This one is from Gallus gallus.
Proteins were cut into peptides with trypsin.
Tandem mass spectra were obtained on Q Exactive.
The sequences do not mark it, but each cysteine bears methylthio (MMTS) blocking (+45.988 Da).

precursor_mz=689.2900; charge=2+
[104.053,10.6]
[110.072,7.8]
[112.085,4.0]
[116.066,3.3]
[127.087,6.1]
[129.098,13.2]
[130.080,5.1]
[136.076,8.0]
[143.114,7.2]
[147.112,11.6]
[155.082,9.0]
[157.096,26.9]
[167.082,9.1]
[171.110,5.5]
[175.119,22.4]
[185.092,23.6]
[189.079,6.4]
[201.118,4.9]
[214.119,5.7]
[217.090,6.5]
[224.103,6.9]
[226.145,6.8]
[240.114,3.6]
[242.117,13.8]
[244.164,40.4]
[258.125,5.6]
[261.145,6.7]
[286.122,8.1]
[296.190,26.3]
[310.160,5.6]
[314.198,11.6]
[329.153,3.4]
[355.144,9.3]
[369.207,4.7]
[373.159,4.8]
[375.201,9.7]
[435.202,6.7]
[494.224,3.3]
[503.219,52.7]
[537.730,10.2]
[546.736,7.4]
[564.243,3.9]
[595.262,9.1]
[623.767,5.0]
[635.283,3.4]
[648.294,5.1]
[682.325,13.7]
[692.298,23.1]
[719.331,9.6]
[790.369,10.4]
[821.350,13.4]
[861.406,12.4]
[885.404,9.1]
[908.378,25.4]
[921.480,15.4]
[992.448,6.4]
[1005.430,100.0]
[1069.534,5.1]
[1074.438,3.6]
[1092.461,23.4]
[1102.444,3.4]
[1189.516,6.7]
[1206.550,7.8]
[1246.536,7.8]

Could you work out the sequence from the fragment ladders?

Neutral precursor mass: 1376.565 Da, from m/z 689.2900 at charge 2+.

The y-ion series, read from the C-terminus, with a start of 19.018 (water plus a proton):
y1 175.119: +156.101 = R
y3 435.202: +260.083 = a gap consistent with E + M
y4 564.243: +129.041 = E
y5 635.283: +71.040 = A
y6 692.298: +57.015 = G
y7 821.350: +129.052 = E
y8 908.378: +87.028 = S
y9 1005.430: +97.052 = P
y10 1092.461: +87.031 = S
y11 1189.516: +97.055 = P
y12 1246.536: +57.020 = G
MH+ minus the last y ion: 131.04 = M

Start at 1.007 (a proton) and follow the b series from the N-terminus:
b(n) 286.122: +285.115 = a stretch that the mass alone does not identify
b(n) 373.159: +87.037 = S

The steps fix MGPSPSEGAE<gap 260.083>R, where a mass stands for residues that they leave open.

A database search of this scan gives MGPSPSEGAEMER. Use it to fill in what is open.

ME accounts for the 260.083 gap (calc. 260.083).
Whole peptide: calculated 1376.570 Da, measured 1376.565.

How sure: 99%
Peak assignments: 1005.430 (y9) | 503.219 (y9^2) | 157.096 (int(PS-CO)) | 908.378 (y8) | 185.092 (int(PS)) | 1092.461 (y10) | 692.298 (y6) | 175.119 (y1) | 821.350 (y7) | 104.053 (imm M) | 537.730 (y10-H2O^2) | 355.144 (b4-H2O) | 167.082 (int(PS-H2O)) | 595.262 (y11^2) | 155.082 (int(GP)) | 286.122 (b3) | 1246.536 (y12) | 546.736 (y10^2) | 1189.516 (y11) | 435.202 (y3) | 127.087 (int(GP-CO)) | 258.125 (a3) | 623.767 (y12^2) | 373.159 (b4) | 564.243 (y4) | 635.283 (y5)
Likely co-fragmented peptide: AVSEMAAASDEAAR, 2+, precursor 689.82. Ions: 648.294 (y6) | 719.331 (y7) | 790.369 (y8) | 861.406 (y9) | 992.448 (y10)